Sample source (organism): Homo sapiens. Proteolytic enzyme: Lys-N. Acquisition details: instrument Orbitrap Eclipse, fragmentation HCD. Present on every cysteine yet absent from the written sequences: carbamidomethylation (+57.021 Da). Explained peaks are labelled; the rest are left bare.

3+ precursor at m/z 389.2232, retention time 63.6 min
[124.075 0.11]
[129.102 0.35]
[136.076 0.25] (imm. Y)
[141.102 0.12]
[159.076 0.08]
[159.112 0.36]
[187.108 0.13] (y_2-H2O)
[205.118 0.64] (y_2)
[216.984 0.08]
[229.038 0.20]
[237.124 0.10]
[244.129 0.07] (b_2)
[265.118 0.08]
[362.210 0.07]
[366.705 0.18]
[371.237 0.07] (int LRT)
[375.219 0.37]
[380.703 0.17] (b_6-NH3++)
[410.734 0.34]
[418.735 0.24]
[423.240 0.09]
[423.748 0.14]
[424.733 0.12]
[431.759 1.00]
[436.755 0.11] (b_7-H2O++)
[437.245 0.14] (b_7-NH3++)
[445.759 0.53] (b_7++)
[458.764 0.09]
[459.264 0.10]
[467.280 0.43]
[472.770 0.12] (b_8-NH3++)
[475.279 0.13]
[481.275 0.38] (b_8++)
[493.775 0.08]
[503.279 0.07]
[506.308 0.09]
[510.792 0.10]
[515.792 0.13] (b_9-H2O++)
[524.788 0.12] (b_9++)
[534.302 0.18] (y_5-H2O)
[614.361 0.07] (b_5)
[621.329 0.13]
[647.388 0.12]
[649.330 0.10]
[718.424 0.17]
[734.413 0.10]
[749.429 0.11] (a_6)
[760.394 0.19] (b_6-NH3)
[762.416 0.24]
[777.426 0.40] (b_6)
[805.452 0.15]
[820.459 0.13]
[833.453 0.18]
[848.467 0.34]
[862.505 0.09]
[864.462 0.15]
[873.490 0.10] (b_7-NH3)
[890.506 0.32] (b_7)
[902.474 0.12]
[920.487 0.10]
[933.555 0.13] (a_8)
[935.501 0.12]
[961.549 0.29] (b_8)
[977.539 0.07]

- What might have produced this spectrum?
  KDLRTYLASV (99%)